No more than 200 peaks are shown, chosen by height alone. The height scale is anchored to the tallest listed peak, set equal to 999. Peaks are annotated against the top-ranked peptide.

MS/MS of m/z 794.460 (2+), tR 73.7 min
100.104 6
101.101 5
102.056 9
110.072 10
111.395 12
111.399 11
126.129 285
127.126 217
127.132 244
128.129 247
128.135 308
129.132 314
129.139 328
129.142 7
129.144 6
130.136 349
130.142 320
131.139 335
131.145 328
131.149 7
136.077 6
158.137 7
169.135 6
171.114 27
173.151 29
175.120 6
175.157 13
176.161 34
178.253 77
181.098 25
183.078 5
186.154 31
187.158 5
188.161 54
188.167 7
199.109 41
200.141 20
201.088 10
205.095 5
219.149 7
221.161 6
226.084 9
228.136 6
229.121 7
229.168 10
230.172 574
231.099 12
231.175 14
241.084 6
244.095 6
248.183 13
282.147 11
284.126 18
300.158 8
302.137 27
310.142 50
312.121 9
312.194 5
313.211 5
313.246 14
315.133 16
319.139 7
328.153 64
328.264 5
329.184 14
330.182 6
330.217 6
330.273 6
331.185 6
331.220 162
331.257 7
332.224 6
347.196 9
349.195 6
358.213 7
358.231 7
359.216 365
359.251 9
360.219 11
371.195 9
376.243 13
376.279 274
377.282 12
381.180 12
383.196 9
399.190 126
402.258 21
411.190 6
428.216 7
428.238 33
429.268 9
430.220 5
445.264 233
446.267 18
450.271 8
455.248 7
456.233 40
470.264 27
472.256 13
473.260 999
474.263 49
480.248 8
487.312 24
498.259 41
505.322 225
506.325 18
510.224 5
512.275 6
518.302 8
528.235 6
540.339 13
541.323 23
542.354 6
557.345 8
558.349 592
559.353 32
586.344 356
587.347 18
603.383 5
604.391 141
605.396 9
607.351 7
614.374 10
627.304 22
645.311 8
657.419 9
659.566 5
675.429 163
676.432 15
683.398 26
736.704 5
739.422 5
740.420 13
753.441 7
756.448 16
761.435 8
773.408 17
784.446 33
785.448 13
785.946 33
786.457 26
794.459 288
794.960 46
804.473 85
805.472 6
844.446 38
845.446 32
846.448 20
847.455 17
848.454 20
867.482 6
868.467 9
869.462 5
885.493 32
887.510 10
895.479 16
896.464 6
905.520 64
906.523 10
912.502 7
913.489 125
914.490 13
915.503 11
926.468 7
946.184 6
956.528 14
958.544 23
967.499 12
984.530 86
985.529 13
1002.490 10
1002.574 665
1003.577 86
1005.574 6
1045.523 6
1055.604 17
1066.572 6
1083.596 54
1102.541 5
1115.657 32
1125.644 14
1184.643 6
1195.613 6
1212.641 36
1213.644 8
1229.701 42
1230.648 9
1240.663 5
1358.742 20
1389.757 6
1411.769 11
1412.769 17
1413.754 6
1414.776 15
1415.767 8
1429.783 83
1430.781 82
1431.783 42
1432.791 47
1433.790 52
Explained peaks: 102.056 -> immonium E | 126.129 -> reporter | 127.126 -> reporter | 127.132 -> reporter | 128.129 -> reporter | 128.135 -> reporter | 129.132 -> reporter | 129.139 -> reporter | 129.142 -> reporter | 129.144 -> reporter | 130.136 -> reporter | 130.142 -> reporter | 131.139 -> reporter | 131.145 -> reporter | 131.149 -> reporter | 171.114 -> internal-AV | 181.098 -> internal-PT-H2O | 183.078 -> internal-EA-H2O | 199.109 -> internal-PT | 200.141 -> internal-NI-CO | 201.088 -> internal-EA | 228.136 -> internal-NI | 229.121 -> internal-VE | 230.172 -> whole tag | 231.099 -> internal-TE | 231.175 -> whole tag M+1 | 282.147 -> internal-EAV-H2O | 284.126 -> internal-TEA-H2O | 300.158 -> internal-EAV | 302.137 -> internal-TEA | 310.142 -> internal-PTE-H2O | 312.194 -> internal-IPT | 328.153 -> internal-PTE | 331.220 -> a1+ | 332.224 -> a1+ M+1 | 359.216 -> b1+ | 359.251 -> y1-NH3+ | 360.219 -> b1+ M+1 | 376.279 -> y1+ | 377.282 -> y1+ M+1 | 399.190 -> internal-PTEA | 445.264 -> a2+ | 446.267 -> a2+ M+1 | 455.248 -> b2-H2O+ | 456.233 -> b2-NH3+ | 473.260 -> b2+ | 474.263 -> b2+ M+1 | 487.312 -> y2-H2O+ | 498.259 -> internal-PTEAV | 505.322 -> y2+ | 506.325 -> y2+ M+1 | 558.349 -> a3+ | 559.353 -> a3+ M+1 | 586.344 -> b3+ | 587.347 -> b3+ M+1 | 604.391 -> y3+ | 605.396 -> y3+ M+1 | 627.304 -> internal-PTEAVE | 657.419 -> y4-H2O+ | 675.429 -> y4+ | 676.432 -> y4+ M+1 | 683.398 -> b4+ | 756.448 -> a5+ | 784.446 -> b5+ | 785.448 -> b5+ M+1 | 785.946 -> precursor-NH3++ | 786.457 -> y5-H2O+ | 794.459 -> precursor++ | 794.960 -> precursor++ M+1 | 804.473 -> y5+ | 805.472 -> y5+ M+1 | 885.493 -> a6+ | 887.510 -> y6-H2O+ | 895.479 -> b6-H2O+ | 896.464 -> b6-NH3+ | 905.520 -> y6+ | 906.523 -> y6+ M+1 | 913.489 -> b6+ | 914.490 -> b6+ M+1 | 956.528 -> a7+ | 967.499 -> b7-NH3+ | 984.530 -> b7+ | 985.529 -> b7+ M+1 | 1002.574 -> y7+ | 1003.577 -> y7+ M+1 | 1055.604 -> a8+ | 1066.572 -> b8-NH3+ | 1083.596 -> b8+ | 1115.657 -> y8+ | 1184.643 -> a9+ | 1195.613 -> b9-NH3+ | 1212.641 -> b9+ | 1213.644 -> b9+ M+1 | 1229.701 -> y9+
Peptide matches: {"(tmt)-ENIPTEAVEK(tmt)": "confident"}
PTMs: a TMT 6/10/11-plex tag on the N-terminus and a TMT 6/10/11-plex tag on K10
Monoisotopic mass: 1586.8921 Da
Matched intensity: 87%
Cleavages seen: 9 of 9
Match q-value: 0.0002
Protein: Copper-exporting P-type ATPase (Dhaf_3727, B8FRI3)
Protein's organism: Desulfitobacterium hafniense

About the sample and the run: This sample is of Desulfitobacterium hafniense DCB-2 origin. Experimental condition: strain: DCB-2; material: cells; extract: OFF-Gel peptide fraction; fraction: 01. Protein cleavage by trypsin. Instrument: Orbitrap Fusion Lumos; fragmentation: HCD.